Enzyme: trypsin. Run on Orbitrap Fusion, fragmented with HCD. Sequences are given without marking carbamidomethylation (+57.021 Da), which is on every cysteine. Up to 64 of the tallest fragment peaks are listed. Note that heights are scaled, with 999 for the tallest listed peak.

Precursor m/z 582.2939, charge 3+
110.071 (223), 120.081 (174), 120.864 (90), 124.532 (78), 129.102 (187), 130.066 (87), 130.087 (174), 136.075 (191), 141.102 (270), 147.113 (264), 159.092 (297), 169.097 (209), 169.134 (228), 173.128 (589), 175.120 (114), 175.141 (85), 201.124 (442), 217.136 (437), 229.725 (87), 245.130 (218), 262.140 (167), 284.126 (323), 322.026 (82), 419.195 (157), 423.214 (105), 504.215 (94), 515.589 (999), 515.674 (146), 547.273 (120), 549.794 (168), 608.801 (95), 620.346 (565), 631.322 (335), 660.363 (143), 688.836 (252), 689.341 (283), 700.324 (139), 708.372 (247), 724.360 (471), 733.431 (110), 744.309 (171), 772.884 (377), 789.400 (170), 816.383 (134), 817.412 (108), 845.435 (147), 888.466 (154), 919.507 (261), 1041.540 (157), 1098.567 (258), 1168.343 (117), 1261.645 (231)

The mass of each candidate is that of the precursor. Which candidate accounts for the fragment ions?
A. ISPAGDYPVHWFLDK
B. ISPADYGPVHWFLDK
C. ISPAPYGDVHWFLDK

B: ISPADYGPVHWFLDK.

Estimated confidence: almost certain, 99%
Peaks accounted for: 110.071 (immonium H), 120.081 (immonium F), 129.102 (y1-H2O), 130.087 (y1-NH3), 136.075 (immonium Y), 141.102 (int PA-CO), 147.113 (y1), 159.092 (immonium W), 169.097 (int PA), 173.128 (a2), 201.124 (b2), 262.140 (y2), 284.126 (int PAD), 423.214 (y6^2), 515.589 (y13^3), 549.794 (y9^2), 631.322 (y10^2), 688.836 (y11^2), 689.341 (y11^2 M+1), 708.372 (y5), 724.360 (y12^2), 772.884 (y13^2), 816.383 (y14^2), 845.435 (y6), 1041.540 (y8), 1098.567 (y9), 1261.645 (y10)